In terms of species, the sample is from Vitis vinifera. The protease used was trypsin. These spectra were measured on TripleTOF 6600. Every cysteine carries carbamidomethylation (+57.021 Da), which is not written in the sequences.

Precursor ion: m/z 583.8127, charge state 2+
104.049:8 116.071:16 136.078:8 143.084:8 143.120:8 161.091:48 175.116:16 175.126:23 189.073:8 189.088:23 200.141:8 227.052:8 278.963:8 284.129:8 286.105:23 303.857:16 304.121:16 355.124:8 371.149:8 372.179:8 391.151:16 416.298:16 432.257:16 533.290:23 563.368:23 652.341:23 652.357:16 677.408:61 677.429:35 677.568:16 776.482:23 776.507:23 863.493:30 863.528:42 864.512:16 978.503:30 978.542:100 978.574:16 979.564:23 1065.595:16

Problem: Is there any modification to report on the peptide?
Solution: Modifications to report: none.

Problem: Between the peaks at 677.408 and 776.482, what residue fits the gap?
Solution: The gap amounts to 99.074; the matching residue is valine (V) at residue mass 99.068.

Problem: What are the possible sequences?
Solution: TSDSVNFLKR
Probability: 0.99

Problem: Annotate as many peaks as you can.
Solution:
978.542,y8
677.408,y5
161.091,a2
863.493,y7
189.088,b2
286.105,b3-18
533.290,y9(2+)
563.368,y4
776.482,y6
175.116,y1
304.121,b3
391.151,b4
416.298,y3
432.257,y7(2+)
1065.595,y9

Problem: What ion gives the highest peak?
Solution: Ion y8 is the peak at m/z 978.542: the last 8 residues (DSVNFLKR), charge 1+.

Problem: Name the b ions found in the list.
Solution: b2, b3 and b4.

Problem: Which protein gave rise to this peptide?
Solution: FAD-binding PCMH-type domain-containing protein (VIT_10s0003g05450, F6HM03), residues 368 to 377; number of other genes with the same peptide: 8.

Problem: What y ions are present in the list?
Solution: y1, y3, y4, y5, y6, y7, y8 and y9.